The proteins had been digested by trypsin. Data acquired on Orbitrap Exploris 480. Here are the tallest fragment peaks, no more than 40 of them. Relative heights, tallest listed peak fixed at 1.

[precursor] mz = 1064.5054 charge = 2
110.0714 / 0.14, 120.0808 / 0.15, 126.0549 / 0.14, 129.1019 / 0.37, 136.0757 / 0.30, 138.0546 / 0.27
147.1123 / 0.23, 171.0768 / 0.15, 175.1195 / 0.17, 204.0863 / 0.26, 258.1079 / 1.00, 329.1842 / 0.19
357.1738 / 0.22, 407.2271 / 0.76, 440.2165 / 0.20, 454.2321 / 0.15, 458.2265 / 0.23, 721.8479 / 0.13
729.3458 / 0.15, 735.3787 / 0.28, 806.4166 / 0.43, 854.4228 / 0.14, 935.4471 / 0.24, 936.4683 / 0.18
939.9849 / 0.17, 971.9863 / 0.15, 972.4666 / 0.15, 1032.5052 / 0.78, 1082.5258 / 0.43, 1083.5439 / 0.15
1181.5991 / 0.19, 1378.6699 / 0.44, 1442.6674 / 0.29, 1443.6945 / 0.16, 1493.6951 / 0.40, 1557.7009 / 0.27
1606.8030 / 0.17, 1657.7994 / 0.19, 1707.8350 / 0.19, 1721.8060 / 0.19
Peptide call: ADAVTLDGGM(ox)VFEAGRDPYK, very high, 99%
Modifications: oxidation on M10; Theoretical neutral mass: 2126.9943 Da; Bonds covered: 12 of 19; Measured neutral mass: 2126.996 Da; Residues the ladder does not order: A1-A3, G8-M10, G15-D17, P18-Y19
Matched peaks: F immonium = 120.0808, y1-H2O+ = 129.1019, Y immonium = 136.0757, y1+ = 147.1123, b3+ = 258.1079, a4+ = 329.1842, b4+ = 357.1738, y3+ = 407.2271, b5-H2O+ = 440.2165, b5+ = 458.2265, y13++ = 721.8479, y6+ = 735.3787, y7+ = 806.4166, y8+ = 935.4471, prec-CH4SO++ = 1032.5052, y9+ = 1082.5258, y10+ = 1181.5991, y13-CH4SO+ = 1378.6699, y13+ = 1442.6674, y14-CH4SO+ = 1493.6951, y14+ = 1557.7009, y16-CH4SO+ = 1707.8350, b17+ = 1721.8060